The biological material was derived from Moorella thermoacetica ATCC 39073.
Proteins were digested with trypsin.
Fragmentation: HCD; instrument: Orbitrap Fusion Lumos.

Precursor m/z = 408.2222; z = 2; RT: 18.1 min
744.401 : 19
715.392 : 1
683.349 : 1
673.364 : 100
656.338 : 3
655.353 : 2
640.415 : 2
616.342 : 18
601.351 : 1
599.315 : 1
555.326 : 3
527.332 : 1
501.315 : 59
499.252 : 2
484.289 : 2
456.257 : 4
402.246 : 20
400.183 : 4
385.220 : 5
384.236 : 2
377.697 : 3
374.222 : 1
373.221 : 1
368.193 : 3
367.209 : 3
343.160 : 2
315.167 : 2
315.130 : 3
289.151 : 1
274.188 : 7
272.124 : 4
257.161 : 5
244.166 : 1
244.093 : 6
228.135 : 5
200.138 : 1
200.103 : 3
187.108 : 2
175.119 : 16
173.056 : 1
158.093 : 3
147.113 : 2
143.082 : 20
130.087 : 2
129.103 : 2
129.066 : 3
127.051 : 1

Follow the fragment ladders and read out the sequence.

Neutral mass 814.430 Da (precursor m/z 408.2222, 2+).

y ions, from the C-terminus, starting at water plus a proton (19.018):
y1 175.119: +156.101 = R
y2 274.188: +99.069 = V
y3 402.246: +128.058 = Q
y4 501.315: +99.069 = V
y5 616.342: +115.027 = D
y6 673.364: +57.022 = G
y7 744.401: +71.037 = A
Final y -> MH+: 71.04 = A

b ladder (N-terminus first), start = proton (1.007):
b2 143.082: +142.075 = possibly A + A
b3 200.103: +57.021 = G
b4 315.130: +115.027 = D

The match is the peptide AAGDVQVR. Its calculated mass is 814.430 Da.

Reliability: almost certain, 99%
Fragment matches:
- 129.066: internal-AG
- 143.082: b2
- 158.093: y1-NH3
- 173.056: internal-GD
- 175.119: y1
- 200.103: b3
- 200.138: internal-VQ-CO
- 228.135: internal-VQ
- 244.093: internal-AGD
- 257.161: y2-NH3
- 272.124: internal-GDV
- 274.188: y2
- 315.130: b4
- 343.160: internal-DVQ
- 384.236: y3-H2O
- 385.220: y3-NH3
- 400.183: internal-GDVQ
- 402.246: y3
- 484.289: y4-NH3
- 501.315: y4
- 599.315: y5-NH3
- 616.342: y5
- 655.353: y6-H2O
- 656.338: y6-NH3
- 673.364: y6
- 744.401: y7